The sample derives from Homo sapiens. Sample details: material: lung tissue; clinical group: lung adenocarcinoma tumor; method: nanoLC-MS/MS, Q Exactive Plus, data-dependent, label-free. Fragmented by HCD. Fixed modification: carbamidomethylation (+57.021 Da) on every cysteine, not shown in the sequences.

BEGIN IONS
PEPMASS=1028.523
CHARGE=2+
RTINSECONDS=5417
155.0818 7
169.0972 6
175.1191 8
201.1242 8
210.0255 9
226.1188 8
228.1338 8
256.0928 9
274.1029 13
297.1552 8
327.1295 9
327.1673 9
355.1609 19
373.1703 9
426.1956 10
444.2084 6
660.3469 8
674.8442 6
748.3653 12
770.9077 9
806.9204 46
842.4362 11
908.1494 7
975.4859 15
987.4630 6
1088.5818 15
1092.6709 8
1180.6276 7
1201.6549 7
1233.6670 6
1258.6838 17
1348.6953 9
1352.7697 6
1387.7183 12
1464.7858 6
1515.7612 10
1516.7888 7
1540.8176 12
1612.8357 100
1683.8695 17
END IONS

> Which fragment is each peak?
155.0818	int. PG
169.0972	int. AP
201.1242	int. TV
226.1188	int. APG
228.1338	int. LN
256.0928	b3-H2O
274.1029	b3
297.1552	int. APGA
355.1609	b4-H2O
373.1703	b4
426.1956	b5-H2O
444.2084	b5
748.3653	y6
806.9204	y15++
842.4362	y16++
975.4859	y8
1088.5818	y9
1201.6549	y10
1258.6838	y11
1387.7183	y12
1464.7858	b15
1515.7612	y14
1612.8357	y15
1683.8695	y16

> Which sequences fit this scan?
GDTVAPGAEGLLNLRPDDFV (99%)